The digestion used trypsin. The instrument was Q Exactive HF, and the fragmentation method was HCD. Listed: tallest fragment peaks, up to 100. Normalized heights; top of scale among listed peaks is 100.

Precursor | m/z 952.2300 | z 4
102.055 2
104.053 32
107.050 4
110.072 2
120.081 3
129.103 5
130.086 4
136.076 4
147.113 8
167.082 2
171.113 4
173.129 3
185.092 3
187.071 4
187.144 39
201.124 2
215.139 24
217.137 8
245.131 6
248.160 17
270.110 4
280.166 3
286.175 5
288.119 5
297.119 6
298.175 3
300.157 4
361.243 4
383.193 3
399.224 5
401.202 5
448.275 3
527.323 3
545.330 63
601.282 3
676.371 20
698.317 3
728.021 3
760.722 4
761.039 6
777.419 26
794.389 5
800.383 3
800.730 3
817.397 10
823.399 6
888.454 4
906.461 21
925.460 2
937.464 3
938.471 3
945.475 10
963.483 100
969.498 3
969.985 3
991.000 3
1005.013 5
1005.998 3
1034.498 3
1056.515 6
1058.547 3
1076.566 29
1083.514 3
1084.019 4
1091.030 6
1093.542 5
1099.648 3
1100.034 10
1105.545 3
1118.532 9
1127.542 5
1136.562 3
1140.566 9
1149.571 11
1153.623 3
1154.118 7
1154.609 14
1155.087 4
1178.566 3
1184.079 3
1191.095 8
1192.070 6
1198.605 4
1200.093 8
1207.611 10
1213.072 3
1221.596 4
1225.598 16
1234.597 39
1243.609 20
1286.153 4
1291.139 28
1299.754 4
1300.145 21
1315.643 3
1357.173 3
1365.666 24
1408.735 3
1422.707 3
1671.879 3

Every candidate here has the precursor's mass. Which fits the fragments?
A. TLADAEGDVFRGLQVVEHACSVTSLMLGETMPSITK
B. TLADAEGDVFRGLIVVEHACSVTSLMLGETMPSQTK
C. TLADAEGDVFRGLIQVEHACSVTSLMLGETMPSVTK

A (TLADAEGDVFRGLQVVEHACSVTSLMLGETMPSITK).

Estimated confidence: 99%
Annotated peaks:
102.055 Imm-E
104.053 Imm-M
110.072 Imm-H
120.081 Imm-F
129.103 y1-H2O
130.086 y1-NH3
147.113 y1
167.082 internal-PS-H2O
171.113 internal-GL
173.129 internal-VT-CO
185.092 internal-PS
187.071 internal-AD
187.144 a2
201.124 internal-VT
215.139 b2
217.137 internal-LM-CO
245.131 internal-LM
248.160 y2
270.110 internal-GET-H2O
280.166 internal-PSI-H2O
286.175 b3
288.119 internal-GET
298.175 internal-PSI
300.157 internal-LAD
361.243 y3
383.193 b4-H2O
399.224 internal-PSIT
401.202 b4
448.275 y4
527.323 y5-H2O
545.330 y5
601.282 b6
676.371 y6
777.419 y7
800.383 b23^3
888.454 y8-H2O
906.461 y8
945.475 y9-H2O
963.483 y9
969.498 b18^2
1005.013 b19^2
1056.515 b20^2
1058.547 y10-H2O
1076.566 y10
1091.030 b21-H2O^2
1100.034 b21^2
1140.566 b22-H2O^2
1149.571 b22^2
1191.095 b23-H2O^2
1200.093 b23^2
1207.611 y11
1234.597 b24-H2O^2
1243.609 b24^2
1291.139 b25-H2O^2
1300.145 b25^2
1357.173 b26-NH3^2
1365.666 b26^2
1671.879 b16